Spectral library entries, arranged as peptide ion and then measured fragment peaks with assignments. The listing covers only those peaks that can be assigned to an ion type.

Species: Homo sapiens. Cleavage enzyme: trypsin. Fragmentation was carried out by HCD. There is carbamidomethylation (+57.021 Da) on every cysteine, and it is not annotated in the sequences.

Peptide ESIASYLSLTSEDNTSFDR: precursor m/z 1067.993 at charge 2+
136.08	41	immonium Y
158.09	6	y1-17
175.12	65	y1
199.07	24	b2-18
223.11	14	SY-28 internal
251.10	11	SY internal
290.14	13	y2
312.15	74	b3-18
330.17	12	b3
383.19	19	b4-18
437.21	13	y3
524.25	14	y4
625.29	13	y5
633.28	11	b6-18
739.33	84	y6
854.35	14	y7
983.40	38	y8
1070.44	100	y9
1171.48	95	y10
1284.55	18	y11
1371.60	75	y12
1484.70	20	y13
Est. probability: 99%

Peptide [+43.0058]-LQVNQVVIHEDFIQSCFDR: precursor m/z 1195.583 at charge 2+
242.15	10	IQ internal
243.11	6	NQ internal
285.15	54	b2
342.18	21	QVN internal
384.22	33	b3
437.21	5	y3
441.24	13	VNQV internal
498.27	14	b4
597.24	7	y4
609.30	13	b5-17
626.32	46	b5
684.27	19	y5
708.37	14	b6-17
725.39	64	b6
807.44	9	b7-17
812.33	22	y6
824.46	20	b7
833.39	6	y13(2+)
882.92	6	y14(2+)
925.41	11	y7
946.95	5	y15(2+)
1003.97	17	y16(2+)
1053.51	14	y17(2+)
1072.49	31	y8
1109.02	14	y18-17(2+)
1117.54	20	y18(2+)
1186.62	12	b10-17
1187.07	89	parent-17(2+)
1203.64	9	b10
1316.56	38	y10
1318.67	12	b11
1453.61	100	y11
1465.75	6	b12
1566.70	64	y12
1578.83	9	b13
1665.77	61	y13
1706.88	5	b14
1764.84	20	y14
1892.90	8	y15
2006.95	14	y16
2216.05	7	b18
Est. probability: 99%

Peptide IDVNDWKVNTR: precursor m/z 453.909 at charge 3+
159.09	21	immonium W
175.12	11	y1
187.11	60	DV-28 internal
201.12	33	a2
214.12	6	VN internal
215.10	26	DV internal
229.12	37	b2
230.08	8	ND internal
329.15	26	DVN internal
390.21	33	y3
402.23	27	y6(2+)
416.16	7	NDW internal
444.17	21	DVND internal
459.75	10	y7(2+)
489.28	94	y4
516.77	49	y8(2+)
557.79	6	y9-17(2+)
566.30	62	y9(2+)
615.31	11	y10-17(2+)
617.38	66	y5
623.82	100	y10(2+)
803.46	59	y6
918.48	27	y7
1032.52	24	y8
Est. probability: 99%

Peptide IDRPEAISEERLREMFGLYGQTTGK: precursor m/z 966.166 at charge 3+
101.07	5	immonium Q
120.08	12	immonium F
129.10	18	y1-18
130.09	9	y1-17
136.08	13	immonium Y
147.11	11	y1
186.13	5	y2-18
201.12	6	a2
204.13	10	y2
305.18	12	y3
385.22	32	b3
406.23	6	y4
591.31	4	y6
611.32	7	b5
648.84	4	b11(2+)
754.38	4	y7
783.42	5	b13(2+)
865.45	4	b8-17
878.96	10	y15(2+)
879.46	16	y15(2+) M+1
890.13	49	y23(3+)
890.46	100	y23(3+) M+1
943.49	31	y16(2+)
960.18	29	parent-18(3+)
960.50	90	parent-17(3+)
1011.52	20	b9
1140.57	7	b10
1143.59	5	y20(2+)
1144.59	8	b19-18(2+)
1248.14	4	y22-17(2+)
1256.64	21	y22(2+)
Est. probability: 99%

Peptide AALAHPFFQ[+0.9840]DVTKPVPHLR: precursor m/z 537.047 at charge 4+
110.07	24	immonium H
115.09	23	a2
120.08	7	immonium F
143.08	14	b2
157.13	4	AL-28 internal
169.13	5	PV-28 internal
175.12	8	y1
181.11	5	AH-28 internal
185.13	2	AL internal
197.13	4	PV internal
209.10	14	AH internal
212.14	2	TK-18 internal
217.13	7	PF-28 internal
230.15	12	TK internal
235.12	11	HP internal
245.13	8	PF internal
256.17	4	b3
261.66	6	y4(2+)
322.19	18	LAH internal
348.20	2	PHL internal
359.72	4	y6(2+)
392.14	4	FQ[+0.9840]D internal
392.20	2	PFF internal
393.22	5	ALAH internal
423.77	4	y7(2+)
464.26	4	b5
505.29	5	y4-17
521.24	4	PFFQ[+0.9840] internal
522.32	40	y4
581.34	4	y10(2+)
606.99	6	y15(3+)
607.33	7	y15(3+) M+1
621.38	5	y5
636.27	11	PFFQ[+0.9840]D internal
668.37	4	y17(3+)
692.05	5	y18(3+)
692.38	8	y18(3+) M+1
708.38	2	b7
718.44	100	y6
735.34	2	PFFQ[+0.9840]DV internal
784.41	2	y13-17(2+)
792.93	6	y13(2+)
841.46	35	y14(2+)
841.96	42	y14(2+) M+1
846.53	8	y7
947.58	13	y8
1046.65	2	y9
1099.52	2	b10
1161.68	3	y10
1290.72	3	y11
Est. probability: 99%